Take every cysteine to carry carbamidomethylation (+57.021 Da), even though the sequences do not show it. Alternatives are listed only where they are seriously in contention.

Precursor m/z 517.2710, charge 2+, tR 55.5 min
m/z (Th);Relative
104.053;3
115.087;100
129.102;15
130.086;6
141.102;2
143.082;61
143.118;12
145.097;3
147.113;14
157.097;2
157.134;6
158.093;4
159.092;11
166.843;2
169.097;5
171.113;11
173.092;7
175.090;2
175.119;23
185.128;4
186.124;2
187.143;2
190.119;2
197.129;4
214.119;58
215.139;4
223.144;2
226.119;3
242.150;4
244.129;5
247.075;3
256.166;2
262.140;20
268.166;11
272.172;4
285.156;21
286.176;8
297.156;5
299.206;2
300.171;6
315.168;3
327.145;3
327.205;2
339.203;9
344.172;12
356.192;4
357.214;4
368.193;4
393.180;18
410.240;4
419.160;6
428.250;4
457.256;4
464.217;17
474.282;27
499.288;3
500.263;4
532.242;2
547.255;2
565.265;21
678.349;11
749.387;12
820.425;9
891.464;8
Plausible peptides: {"[Carbamyl]-VAAALTAMDK": "99%"}
PTMs: carbamylation on the N-terminus
Molecular formula: C43H76N12O15S
Share of listed intensity explained: 72%
Source protein: Thymidine phosphorylase (TYMP, P19971)
Position in protein: 266-275
Organism: Homo sapiens
Residues the ladder does not order: none
Assigned peaks:
* 115.09 = a1
* 143.08 = b1
* 214.12 = b2
* 565.27 = y5
* 285.16 = b3
* 262.14 = y2
* 393.18 = y3
* 464.22 = y4
* 129.10 = y1-H2O
* 147.11 = y1
* 749.39 = y7
* 678.35 = y6
* 268.17 = int. ALT-H2O
* 820.43 = y8
* 891.46 = y9
* 286.18 = int. ALT
* 173.09 = int. TA
* 419.16 = int. TAMD
* 157.13 = int. AL-CO
* 130.09 = y1-NH3
* 244.13 = y2-H2O
* 357.21 = int. AALT
* 197.13 = int. LT-H2O
* 215.14 = int. LT
* 185.13 = int. AL
* 356.19 = b4
* 104.05 = imm(M)
* 145.10 = int. TA-CO
* 247.08 = int. MD
* 256.17 = int. AAL
* 327.21 = int. AAAL
* 186.12 = a2
* 187.14 = int. LT-CO
* 547.26 = y5-H2O

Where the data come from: In terms of species, the sample is from Homo sapiens. Recorded for this sample: clinical group: histologically normal; time: adult; material: monocytes; extract: basic reversed-phase peptide fractionation; method: basic reversed-phase fractionation, LTQ Orbitrap Velos; fraction: 10. The digest was prepared with trypsin. The spectra were recorded with HCD fragmentation.